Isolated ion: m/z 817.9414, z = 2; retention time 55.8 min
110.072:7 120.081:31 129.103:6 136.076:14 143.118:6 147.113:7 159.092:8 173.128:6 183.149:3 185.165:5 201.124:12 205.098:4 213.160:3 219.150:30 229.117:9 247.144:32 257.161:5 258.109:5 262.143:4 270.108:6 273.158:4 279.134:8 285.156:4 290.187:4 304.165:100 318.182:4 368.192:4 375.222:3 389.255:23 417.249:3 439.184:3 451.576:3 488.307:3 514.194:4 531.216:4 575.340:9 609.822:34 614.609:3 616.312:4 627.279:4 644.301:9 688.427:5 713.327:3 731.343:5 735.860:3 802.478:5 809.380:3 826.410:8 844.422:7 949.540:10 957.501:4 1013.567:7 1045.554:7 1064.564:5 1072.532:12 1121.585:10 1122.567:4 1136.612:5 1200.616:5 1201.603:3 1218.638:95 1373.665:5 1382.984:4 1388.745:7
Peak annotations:
y1	147.11
y2	262.14
y3	375.22
y4	488.31
y5	575.34
y6	688.43
y7	802.48
y8	949.54
y9	1064.56
y10	1121.59
y11	1218.64
y11 2+	609.82
y13	1388.75
b2	247.14
b3	304.17
b4	417.25
y1-H2O	129.10
y11-H2O	1200.62
y11-NH3	1201.60
a2	219.15
a4	389.26
internal LS-CO	173.13
internal LS	201.12
internal FG	205.10
internal LD	229.12
internal PGD	270.11
internal FGL	318.18
internal PGDFNL	644.30
imm(F)	120.08
Putative peptide: VFGLPGDFNLSLLDK (almost certain)
Modified residues: none; Elemental formula: C77H119N17O22; Error: -2.0 ppm; Intensity explained: 73%; Backbone bonds with an ion: 13 of 14; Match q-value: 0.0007; Peptide ends: one end was not made by the enzyme

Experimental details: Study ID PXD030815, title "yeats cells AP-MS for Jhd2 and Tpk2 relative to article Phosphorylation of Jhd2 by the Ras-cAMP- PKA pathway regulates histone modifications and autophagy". The sample is from Saccharomyces cerevisiae. The sample: material: affinity-purified protein complexes from cell lysate; medium: YPD rich medium; time: grown to OD600 1.0; extract: anti-FLAG or IgG bead affinity purification, on-bead trypsin digest. The peptides come from proteins digested with trypsin. Instrument: Q Exactive HF; fragmentation: HCD.